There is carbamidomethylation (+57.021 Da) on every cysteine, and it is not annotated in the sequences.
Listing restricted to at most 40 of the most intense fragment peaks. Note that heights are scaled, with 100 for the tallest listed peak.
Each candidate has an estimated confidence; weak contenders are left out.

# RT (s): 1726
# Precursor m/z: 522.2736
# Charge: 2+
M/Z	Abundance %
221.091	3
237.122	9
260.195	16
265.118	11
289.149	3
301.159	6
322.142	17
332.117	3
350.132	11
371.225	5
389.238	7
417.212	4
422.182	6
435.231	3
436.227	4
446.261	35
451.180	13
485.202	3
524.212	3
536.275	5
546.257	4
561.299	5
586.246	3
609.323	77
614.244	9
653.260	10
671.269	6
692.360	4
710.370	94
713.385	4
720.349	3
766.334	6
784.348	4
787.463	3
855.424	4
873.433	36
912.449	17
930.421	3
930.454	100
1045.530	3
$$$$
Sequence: LGYTYGELK [firm]
Monoisotopic mass: 1042.5335 Da | Intensity explained: 81% | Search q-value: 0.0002 | Protein's organism: Caulobacter vibrioides | Precursor neutral mass: 1042.533 Da | Peptide ends: one end was not made by the enzyme
Assignments: 221.091 -> internal GY; 237.122 -> internal YT-CO; 260.195 -> y2; 265.118 -> internal YT; 350.132 -> internal YGE; 371.225 -> y3-H2O; 389.238 -> y3; 417.212 -> b4-H2O; 446.261 -> y4; 451.180 -> internal TYGE; 485.202 -> internal GYTY; 609.323 -> y5; 692.360 -> y6-H2O; 710.370 -> y6; 766.334 -> b7-H2O; 784.348 -> b7; 855.424 -> y7-H2O; 873.433 -> y7; 912.449 -> y8-H2O; 930.454 -> y8

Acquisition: Source species: Caulobacter vibrioides NA1000. Sample conditions: strain: NA1000; material: whole cells. Proteolysis was carried out with trypsin. The mass spectrometer was timsTOF Pro.